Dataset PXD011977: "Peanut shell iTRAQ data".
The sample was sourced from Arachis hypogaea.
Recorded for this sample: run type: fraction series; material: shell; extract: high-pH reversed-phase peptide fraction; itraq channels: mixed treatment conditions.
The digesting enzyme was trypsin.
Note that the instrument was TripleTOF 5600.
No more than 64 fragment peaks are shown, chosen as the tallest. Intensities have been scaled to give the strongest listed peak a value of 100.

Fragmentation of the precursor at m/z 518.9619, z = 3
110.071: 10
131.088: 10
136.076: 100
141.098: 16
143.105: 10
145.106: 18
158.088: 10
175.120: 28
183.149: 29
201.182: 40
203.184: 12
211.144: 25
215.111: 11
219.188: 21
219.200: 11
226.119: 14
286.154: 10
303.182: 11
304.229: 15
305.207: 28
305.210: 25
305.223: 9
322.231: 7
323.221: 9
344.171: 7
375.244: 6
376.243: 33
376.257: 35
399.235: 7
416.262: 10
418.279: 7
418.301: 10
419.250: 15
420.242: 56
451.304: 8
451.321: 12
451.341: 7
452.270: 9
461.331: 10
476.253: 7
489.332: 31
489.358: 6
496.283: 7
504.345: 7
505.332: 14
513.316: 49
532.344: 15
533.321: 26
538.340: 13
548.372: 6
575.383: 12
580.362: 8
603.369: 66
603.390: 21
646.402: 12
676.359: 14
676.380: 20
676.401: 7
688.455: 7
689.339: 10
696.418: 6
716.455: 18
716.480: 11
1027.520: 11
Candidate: (itraq8)-ALNLYYPLAGR
Posterior probability: 99%
Formula: C66[13C]7H115N18[15N]O18
Calculated monoisotopic mass: 1553.8873 Da
Error: -15.0 ppm
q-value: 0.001
Protein: Spermidine hydroxycinnamoyl transferase (Ahy_B06g084194, A0A444YRA6)
Position in protein: 61-71
Species: Arachis hypogaea
Peaks accounted for: 175.120 -> y1, 303.182 -> y3, 416.262 -> y4, 513.316 -> y5, 676.380 -> y6, 376.243 -> b1, 489.332 -> b2, 603.369 -> b3, 716.455 -> b4, 215.111 -> y2-17, 286.154 -> y3-17, 399.235 -> y4-17, 496.283 -> y5-17, 461.331 -> a2, 575.383 -> a3, 136.076 -> imm Y